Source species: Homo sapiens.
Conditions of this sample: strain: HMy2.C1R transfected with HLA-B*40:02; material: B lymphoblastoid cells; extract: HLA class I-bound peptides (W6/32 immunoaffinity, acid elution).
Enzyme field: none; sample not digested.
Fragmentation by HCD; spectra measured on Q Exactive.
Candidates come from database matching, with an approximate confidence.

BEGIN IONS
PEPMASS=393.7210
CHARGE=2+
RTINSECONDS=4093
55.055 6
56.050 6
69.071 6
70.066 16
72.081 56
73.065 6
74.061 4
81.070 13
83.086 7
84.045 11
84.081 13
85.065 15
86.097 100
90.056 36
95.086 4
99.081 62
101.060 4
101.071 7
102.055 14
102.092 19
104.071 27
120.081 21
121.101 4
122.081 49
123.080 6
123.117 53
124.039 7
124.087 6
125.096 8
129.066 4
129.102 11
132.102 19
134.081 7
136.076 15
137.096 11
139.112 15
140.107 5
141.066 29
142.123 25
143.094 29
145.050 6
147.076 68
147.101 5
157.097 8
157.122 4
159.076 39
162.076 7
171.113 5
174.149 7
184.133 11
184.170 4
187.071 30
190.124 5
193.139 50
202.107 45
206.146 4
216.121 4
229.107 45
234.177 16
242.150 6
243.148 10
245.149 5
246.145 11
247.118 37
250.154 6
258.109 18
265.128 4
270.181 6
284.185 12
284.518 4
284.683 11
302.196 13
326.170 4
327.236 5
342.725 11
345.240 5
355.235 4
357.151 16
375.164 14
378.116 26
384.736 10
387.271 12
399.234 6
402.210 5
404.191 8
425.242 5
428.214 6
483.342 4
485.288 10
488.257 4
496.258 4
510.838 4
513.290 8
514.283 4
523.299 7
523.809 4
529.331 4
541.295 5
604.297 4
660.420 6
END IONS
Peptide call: GEALGLVGA - 99%
Modifications: none | Molecular formula: C34H59N9O12 | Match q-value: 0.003 | Neutral mass: 785.427 Da
Marked peaks: 72.081 [imm(V)]; 84.045 [imm(E-H2O)]; 86.097 [imm(L/I)]; 90.056 [y1]; 102.055 [imm(E)]; 129.066 [y2-H2O]; 147.076 [y2]; 159.076 [a2]; 187.071 [b2]; 242.150 [ALG internal]; 246.145 [y3]; 258.109 [b3]; 270.181 [GLV internal]; 355.235 [ALGL internal]; 428.214 [b5]; 529.331 [y6]; 541.295 [b6]